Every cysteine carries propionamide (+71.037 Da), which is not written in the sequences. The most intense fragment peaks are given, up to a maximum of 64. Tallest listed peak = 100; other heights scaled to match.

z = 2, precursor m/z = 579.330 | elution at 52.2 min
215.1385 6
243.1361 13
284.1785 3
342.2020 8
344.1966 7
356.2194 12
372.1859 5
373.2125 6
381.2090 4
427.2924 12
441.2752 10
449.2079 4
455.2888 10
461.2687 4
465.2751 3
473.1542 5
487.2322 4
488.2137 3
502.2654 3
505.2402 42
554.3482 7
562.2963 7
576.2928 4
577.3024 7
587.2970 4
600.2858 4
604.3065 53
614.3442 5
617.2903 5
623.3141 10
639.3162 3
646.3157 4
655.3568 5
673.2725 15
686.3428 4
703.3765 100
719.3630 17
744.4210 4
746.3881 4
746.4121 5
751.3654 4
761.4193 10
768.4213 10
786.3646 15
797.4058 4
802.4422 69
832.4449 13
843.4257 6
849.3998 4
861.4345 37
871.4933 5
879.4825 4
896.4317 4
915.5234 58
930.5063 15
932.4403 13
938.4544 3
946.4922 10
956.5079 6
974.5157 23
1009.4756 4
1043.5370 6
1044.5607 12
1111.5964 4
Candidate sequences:
1. IEIVVVGTGDR (confidence 99%)
Elemental formula: C50H88N14O17
Bond coverage: 6 of 10
Source protein: NADH dehydrogenase [ubiquinone] 1 alpha subcomplex assembly factor 3 (NDUFAF3, Q9BU61)
Position in protein: 112-122
Observed mass: 1156.645 Da
Fragment assignments:
y5	505.2402
y6	604.3065
y7	703.3765
y8	802.4422
y9	915.5234
y10	1044.5607
b2	243.1361
b3	356.2194
b4	455.2888
b5	554.3482
y5-H2O	487.2322
y5-NH3	488.2137
y7-NH3	686.3428
a2	215.1385
a4	427.2924
int. EIV	342.2020
int. EIVV	441.2752

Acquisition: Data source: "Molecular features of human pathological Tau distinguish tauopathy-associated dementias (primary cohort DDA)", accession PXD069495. Organism(s): Homo sapiens. Recorded for this sample: material: cerebral cortex; clinical group: chronic traumatic encephalopathy; extract: sarkosyl-insoluble fraction. Proteins were proteolysed with trypsin. These spectra were measured on timsTOF Pro.